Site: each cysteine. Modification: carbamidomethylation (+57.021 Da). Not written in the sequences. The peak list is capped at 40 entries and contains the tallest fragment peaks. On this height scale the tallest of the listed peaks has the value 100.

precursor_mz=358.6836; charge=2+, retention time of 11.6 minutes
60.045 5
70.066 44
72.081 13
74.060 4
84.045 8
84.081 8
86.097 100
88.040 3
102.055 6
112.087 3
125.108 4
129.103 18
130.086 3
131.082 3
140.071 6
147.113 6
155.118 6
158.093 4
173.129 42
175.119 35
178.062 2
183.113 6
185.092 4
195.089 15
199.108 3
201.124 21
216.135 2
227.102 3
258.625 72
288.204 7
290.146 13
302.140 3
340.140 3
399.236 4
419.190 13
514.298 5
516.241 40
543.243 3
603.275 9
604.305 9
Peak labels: none
Sequences that fit: no peptide assigned
Precursor neutral mass: 715.353 Da

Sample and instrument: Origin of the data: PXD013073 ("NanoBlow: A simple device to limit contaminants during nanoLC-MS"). Organism(s): Mus musculus. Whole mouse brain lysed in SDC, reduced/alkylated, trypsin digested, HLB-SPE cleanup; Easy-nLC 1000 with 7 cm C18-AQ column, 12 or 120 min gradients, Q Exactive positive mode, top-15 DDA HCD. Sample details: material: brain tryptic digest; dose: 500 ng peptide injected. Digestion of the proteins employed trypsin. Measured on Q Exactive (HCD).